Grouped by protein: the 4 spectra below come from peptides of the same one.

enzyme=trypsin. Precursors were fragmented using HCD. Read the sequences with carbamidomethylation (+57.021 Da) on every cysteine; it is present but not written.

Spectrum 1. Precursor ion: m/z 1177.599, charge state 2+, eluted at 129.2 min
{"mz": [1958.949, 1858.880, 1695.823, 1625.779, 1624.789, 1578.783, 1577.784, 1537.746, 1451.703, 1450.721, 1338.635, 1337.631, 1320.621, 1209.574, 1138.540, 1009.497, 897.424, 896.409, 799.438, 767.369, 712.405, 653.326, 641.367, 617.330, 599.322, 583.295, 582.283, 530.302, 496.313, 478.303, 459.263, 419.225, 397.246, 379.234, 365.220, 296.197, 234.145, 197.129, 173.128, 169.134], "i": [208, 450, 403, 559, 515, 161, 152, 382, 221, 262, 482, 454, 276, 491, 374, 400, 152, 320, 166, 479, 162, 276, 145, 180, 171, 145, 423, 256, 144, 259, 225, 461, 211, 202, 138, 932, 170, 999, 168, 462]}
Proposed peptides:
* SIPVVYASSIQAELENAYGQSK - secure
Matched peaks: {"y2": 234.15, "y4": 419.23, "y5": 582.28, "y6": 653.33, "y7": 767.37, "y8": 896.41, "y9": 1009.50, "y10": 1138.54, "y11": 1209.57, "y12": 1337.63, "y13": 1450.72, "y14": 1537.75, "y15": 1624.79, "y16": 1695.82, "y17": 1858.88, "b4": 397.25, "b5": 496.31, "y12-NH3": 1320.62, "b4-H2O": 379.23, "b5-H2O": 478.30, "b6-H2O": 641.37, "b7-H2O": 712.41, "b8-H2O": 799.44, "a2": 173.13, "int(PV-CO)": 169.13, "int(PV)": 197.13, "int(PVV)": 296.20, "int(PVVY)": 459.26, "int(PVVYAS)": 617.33, "y12 13C": 1338.64, "y15 13C": 1625.78}

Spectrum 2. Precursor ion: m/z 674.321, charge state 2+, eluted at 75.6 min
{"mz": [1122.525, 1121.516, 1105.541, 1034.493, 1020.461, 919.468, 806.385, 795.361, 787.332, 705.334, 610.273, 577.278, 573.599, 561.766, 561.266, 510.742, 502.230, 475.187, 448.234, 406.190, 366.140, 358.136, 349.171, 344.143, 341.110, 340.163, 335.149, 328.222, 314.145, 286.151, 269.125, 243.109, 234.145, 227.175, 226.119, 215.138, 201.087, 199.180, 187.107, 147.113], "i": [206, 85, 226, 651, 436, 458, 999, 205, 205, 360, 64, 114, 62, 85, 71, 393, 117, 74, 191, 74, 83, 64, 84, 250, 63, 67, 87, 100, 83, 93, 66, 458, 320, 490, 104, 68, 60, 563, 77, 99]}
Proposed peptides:
* AGNADLTQELCR - secure
Matched peaks: {"y2": 335.15, "y3": 448.23, "y4": 577.28, "y5": 705.33, "y6": 806.39, "y7": 919.47, "y8": 1034.49, "y9": 1105.54, "b3": 243.11, "b4": 314.15, "a4": 286.15, "int(LT)": 215.14, "int(GNAD)": 358.14}

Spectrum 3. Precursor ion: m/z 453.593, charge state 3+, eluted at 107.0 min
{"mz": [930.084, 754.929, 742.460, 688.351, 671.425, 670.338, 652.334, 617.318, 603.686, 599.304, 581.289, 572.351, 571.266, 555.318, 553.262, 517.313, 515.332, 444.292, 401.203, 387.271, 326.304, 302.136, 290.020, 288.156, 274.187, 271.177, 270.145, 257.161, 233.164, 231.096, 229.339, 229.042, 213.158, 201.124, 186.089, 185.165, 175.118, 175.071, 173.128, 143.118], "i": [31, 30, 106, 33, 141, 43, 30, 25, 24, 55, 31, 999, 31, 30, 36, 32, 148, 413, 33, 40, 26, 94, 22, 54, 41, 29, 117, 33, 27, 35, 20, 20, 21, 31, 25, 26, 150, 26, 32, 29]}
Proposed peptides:
* SSLVTEAVGAGLVR - secure
Matched peaks: {"y1": 175.12, "y2": 274.19, "y3": 387.27, "y4": 444.29, "y5": 515.33, "y6": 572.35, "y7": 671.43, "y8": 742.46, "b2": 175.07, "b3": 288.16, "b6": 617.32, "b7": 688.35, "y2-NH3": 257.16, "y6-NH3": 555.32, "b3-H2O": 270.15, "b6-H2O": 599.30, "b7-H2O": 670.34, "int(SL-CO)": 173.13, "int(LV-CO)": 185.17, "int(GAG)": 186.09, "int(SL)": 201.12, "int(LV)": 213.16, "int(TE)": 231.10, "int(TEA)": 302.14, "int(VTEA)": 401.20}

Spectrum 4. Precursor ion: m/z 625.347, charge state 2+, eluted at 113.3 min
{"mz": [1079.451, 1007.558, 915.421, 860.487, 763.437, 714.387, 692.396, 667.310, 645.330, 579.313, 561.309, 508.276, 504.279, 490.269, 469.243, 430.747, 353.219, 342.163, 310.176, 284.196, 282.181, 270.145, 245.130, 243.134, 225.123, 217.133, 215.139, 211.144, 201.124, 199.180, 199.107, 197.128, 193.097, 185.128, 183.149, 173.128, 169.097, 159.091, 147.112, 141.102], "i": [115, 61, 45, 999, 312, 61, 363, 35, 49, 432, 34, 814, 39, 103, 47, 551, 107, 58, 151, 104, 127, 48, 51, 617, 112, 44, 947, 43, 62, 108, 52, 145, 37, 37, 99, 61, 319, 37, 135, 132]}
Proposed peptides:
* ELFPAIAPTYK - secure
Matched peaks: {"y1": 147.11, "y2": 310.18, "y4": 508.28, "y5": 579.31, "y6": 692.40, "y7": 763.44, "y8": 860.49, "y8++": 430.75, "y9": 1007.56, "y9++": 504.28, "b2": 243.13, "y4-H2O": 490.27, "y5-H2O": 561.31, "b2-H2O": 225.12, "b4-H2O": 469.24, "a2": 215.14, "int(PA-CO)": 141.10, "int(PA)": 169.10, "int(AI)": 185.13, "int(PT)": 199.11, "int(FP-CO)": 217.13, "int(FP)": 245.13, "int(APT)": 270.15, "int(PAI)": 282.18, "int(PAIA)": 353.22}

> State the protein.
Capsular polysaccharide synthesis enzyme Cap5F (capF, Q6MME1, Bdellovibrio bacteriovorus).

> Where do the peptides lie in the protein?
AGNADLTQELCR (67-78), SIPVVYASSIQAELENAYGQSK (86-107), ELFPAIAPTYK (189-199), SSLVTEAVGAGLVR (217-230).

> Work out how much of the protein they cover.
Together they cover 59 out of 366 residues (16%).